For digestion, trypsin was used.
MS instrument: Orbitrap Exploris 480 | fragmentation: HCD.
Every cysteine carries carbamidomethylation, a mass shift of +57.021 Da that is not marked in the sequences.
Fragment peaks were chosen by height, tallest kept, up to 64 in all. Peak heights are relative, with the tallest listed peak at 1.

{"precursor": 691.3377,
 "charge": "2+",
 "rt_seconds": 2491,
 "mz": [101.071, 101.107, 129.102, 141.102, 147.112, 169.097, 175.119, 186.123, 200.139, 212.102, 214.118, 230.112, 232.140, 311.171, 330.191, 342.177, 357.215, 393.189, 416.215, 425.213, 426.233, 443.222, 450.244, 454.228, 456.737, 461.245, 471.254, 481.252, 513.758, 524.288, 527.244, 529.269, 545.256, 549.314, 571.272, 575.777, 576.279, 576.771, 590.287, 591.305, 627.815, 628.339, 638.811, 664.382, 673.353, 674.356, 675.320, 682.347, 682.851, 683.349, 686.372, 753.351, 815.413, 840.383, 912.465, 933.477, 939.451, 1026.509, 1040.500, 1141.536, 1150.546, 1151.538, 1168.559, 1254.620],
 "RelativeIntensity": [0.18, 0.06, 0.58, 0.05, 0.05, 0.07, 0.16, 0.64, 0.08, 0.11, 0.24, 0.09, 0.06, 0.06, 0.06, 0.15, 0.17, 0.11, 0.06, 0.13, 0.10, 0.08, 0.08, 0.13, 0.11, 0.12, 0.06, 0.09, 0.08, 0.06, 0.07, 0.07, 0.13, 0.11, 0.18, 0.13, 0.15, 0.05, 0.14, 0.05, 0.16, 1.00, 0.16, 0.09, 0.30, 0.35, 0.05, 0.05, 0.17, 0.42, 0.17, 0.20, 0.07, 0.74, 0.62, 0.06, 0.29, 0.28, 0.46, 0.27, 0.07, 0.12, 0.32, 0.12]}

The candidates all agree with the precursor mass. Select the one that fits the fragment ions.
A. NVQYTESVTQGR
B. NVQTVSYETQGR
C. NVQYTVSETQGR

B, which is NVQTVSYETQGR. Matched b and y fragment ions: 8 for A, 13 for B and 9 for C.

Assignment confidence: 0.99
Marked peaks: 840.383 = y7, 186.123 = a2, 1040.500 = y9, 1168.559 = y10, 939.451 = y8, 214.118 = b2, 753.351 = y6, 101.071 = imm Q, 175.119 = y1, 576.279 = y10-H2O++ isotope, 342.177 = b3, 590.287 = y5, 575.777 = y10-H2O++, 425.213 = b4-H2O, 1151.538 = y10-NH3, 461.245 = y4, 443.222 = b4, 1150.546 = b10, 416.215 = int QTVS, 232.140 = y2